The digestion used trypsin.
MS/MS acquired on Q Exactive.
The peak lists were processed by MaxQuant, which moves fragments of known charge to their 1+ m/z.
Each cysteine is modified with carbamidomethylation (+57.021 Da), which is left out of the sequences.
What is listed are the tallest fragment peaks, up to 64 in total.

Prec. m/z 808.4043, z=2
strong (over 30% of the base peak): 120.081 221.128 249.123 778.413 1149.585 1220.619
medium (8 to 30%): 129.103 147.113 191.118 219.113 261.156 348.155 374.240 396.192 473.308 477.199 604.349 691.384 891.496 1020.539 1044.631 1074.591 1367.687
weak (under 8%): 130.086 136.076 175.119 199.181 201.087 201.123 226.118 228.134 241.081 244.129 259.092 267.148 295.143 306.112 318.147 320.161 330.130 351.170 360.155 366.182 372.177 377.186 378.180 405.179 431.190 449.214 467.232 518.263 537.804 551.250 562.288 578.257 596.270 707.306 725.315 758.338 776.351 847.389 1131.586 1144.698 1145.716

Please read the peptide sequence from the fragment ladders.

The 2+ precursor ion, m/z 808.4043, has neutral mass 1614.794 Da.

Start at 19.018 (water plus a proton) and follow the y series from the C-terminus:
y1 147.113: +128.095 = K
y2 261.156: +114.043 = N
y3 374.240: +113.084 = L/I
y4 473.308: +99.068 = V
y5 604.349: +131.041 = M
y6 691.384: +87.035 = S
y7 778.413: +87.029 = S
y8 891.496: +113.083 = L/I
y9 1020.539: +129.043 = E
y10 1149.585: +129.046 = E
y11 1220.619: +71.034 = A
y12 1367.687: +147.068 = F
The last y ion falls 248.11 short of MH+, which corresponds to a mass that would fit F + T

From a start of one proton (1.007), the b ions read from the N-terminal end:
b2 249.123: +248.116 = a mass that would fit F + T
b3 396.192: +147.069 = F
b4 467.232: +71.040 = A
b5 596.270: +129.038 = E
b6 725.315: +129.045 = E

Reading, N- to C-terminus: {248.116}FAEELSSMVLNK (unresolved stretches are given as masses). Read L as L or I.

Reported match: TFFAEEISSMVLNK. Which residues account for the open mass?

- TF: calculated 248.116, observed 248.116
Calculated mass 1614.796 Da; observed 1614.794 Da.

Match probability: 0.99
Ions assigned: 120.081 [immonium F]; 129.103 [y1-18]; 130.086 [y1-17]; 147.113 [y1]; 191.118 [internal FA-28]; 201.087 [internal AE]; 201.123 [internal IS]; 219.113 [internal FA]; 221.128 [a2]; 228.134 [internal LN]; 241.081 [internal EE-18]; 244.129 [y2-17]; 249.123 [b2]; 259.092 [internal EE]; 261.156 [y2]; 267.148 [internal FF-28]; 295.143 [internal FF]; 306.112 [internal SSM]; 318.147 [internal SMV]; 330.130 [internal AEE]; 348.155 [internal FAE]; 366.182 [internal FFA]; 372.177 [internal EEI]; 374.240 [y3]; 378.180 [b3-18]; 396.192 [b3]; 405.179 [internal SSMV]; 449.214 [b4-18]; 467.232 [b4]; 473.308 [y4]; 477.199 [internal FAEE]; 578.257 [b5-18]; 596.270 [b5]; 604.349 [y5]; 691.384 [y6]; 707.306 [b6-18]; 725.315 [b6]; 778.413 [y7]; 891.496 [y8]; 1020.539 [y9]; 1149.585 [y10]; 1220.619 [y11]; 1367.687 [y12]